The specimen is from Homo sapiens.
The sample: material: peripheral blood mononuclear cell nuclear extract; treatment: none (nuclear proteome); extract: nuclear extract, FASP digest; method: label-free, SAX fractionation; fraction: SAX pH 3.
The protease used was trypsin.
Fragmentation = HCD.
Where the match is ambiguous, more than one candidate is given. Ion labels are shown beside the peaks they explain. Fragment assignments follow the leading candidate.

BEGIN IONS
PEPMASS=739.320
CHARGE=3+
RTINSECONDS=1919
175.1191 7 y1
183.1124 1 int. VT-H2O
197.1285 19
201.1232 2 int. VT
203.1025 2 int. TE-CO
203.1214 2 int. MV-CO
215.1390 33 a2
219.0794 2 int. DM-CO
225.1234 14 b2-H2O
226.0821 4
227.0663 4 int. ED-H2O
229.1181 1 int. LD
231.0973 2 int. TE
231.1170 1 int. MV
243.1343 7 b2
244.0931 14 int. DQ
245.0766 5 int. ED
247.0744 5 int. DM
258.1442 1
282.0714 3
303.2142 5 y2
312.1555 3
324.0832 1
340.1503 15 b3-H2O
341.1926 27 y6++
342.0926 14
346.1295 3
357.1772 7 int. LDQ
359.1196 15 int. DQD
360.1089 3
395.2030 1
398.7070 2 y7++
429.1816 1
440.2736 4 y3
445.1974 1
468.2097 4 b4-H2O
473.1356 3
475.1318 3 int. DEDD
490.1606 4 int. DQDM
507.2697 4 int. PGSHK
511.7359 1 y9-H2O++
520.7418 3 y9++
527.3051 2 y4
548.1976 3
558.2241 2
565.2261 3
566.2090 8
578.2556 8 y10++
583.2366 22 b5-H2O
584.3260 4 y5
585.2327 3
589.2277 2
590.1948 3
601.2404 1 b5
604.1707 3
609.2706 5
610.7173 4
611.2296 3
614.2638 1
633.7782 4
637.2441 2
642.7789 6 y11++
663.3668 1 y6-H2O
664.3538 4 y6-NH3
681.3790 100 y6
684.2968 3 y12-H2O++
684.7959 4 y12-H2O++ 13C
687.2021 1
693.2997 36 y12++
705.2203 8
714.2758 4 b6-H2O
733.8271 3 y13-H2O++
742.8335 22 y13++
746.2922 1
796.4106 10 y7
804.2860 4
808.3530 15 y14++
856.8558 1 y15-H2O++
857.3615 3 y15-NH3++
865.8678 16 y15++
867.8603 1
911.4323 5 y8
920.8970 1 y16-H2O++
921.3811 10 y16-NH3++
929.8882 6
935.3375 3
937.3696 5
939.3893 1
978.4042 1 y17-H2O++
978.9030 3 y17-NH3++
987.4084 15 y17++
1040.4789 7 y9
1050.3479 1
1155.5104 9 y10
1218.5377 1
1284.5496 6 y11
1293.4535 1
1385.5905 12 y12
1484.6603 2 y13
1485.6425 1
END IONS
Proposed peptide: ELDQDMVTEDEDDPGSHKR
Assignment confidence: 99%
Lower-ranked matches: none found
Calculated monoisotopic mass: 2214.9335 Da | Intensity explained: 80% | Protein's organism: Homo sapiens | Precursor neutral mass: 2214.938 Da